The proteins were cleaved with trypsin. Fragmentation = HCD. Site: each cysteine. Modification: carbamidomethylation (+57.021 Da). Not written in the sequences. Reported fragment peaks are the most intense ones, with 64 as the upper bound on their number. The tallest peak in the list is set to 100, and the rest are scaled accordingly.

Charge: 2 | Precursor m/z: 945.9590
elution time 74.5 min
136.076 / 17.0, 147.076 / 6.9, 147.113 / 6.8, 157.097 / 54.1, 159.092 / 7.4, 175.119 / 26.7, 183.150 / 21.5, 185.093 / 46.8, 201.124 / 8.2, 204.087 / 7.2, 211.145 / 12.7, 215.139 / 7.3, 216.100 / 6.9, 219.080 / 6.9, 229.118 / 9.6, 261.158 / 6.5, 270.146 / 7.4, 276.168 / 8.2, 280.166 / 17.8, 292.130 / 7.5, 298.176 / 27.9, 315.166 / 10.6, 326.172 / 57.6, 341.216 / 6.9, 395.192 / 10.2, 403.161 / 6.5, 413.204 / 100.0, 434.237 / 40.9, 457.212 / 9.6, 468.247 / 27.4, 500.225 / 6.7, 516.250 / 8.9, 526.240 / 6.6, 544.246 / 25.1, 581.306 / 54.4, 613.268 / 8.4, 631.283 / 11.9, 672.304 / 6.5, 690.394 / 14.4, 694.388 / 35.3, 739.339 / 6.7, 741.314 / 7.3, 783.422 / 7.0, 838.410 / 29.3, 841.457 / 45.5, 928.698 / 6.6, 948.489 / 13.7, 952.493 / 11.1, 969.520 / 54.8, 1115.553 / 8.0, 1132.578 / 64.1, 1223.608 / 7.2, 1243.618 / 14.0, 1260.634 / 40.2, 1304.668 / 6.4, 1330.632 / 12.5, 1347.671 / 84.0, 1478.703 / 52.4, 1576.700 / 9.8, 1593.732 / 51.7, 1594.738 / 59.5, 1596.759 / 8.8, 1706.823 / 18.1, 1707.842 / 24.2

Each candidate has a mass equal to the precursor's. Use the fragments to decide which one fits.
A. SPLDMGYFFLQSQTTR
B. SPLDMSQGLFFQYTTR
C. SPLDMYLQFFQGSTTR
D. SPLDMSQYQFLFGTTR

Choice D (SPLDMSQYQFLFGTTR). Per candidate, the matched b and y ions number 10 for A, 13 for B, 10 for C and 18 for D.

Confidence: almost certain
Peak labels:
136.076  Y immonium
157.097  a2
175.119  y1
183.150  int(PL-CO)
185.093  b2
201.124  int(LD-CO)
211.145  int(PL)
216.100  int(SQ)
219.080  int(MS)
229.118  int(LD)
261.158  int(FL)
276.168  y2
280.166  b3-H2O
292.130  int(QY)
298.176  b3
326.172  int(PLD)
395.192  b4-H2O
413.204  b4
434.237  y4
457.212  int(PLDM)
516.250  a5
526.240  b5-H2O
544.246  b5
581.306  y5
613.268  b6-H2O
631.283  b6
672.304  int(PLDMSQ)
694.388  y6
741.314  b7-H2O
841.457  y7
952.493  y8-NH3
969.520  y8
1115.553  y9-NH3
1132.578  y9
1243.618  y10-NH3
1260.634  y10
1330.632  y11-NH3
1347.671  y11
1478.703  y12
1576.700  y13-NH3
1593.732  y13
1594.738  y13 isotope
1706.823  y14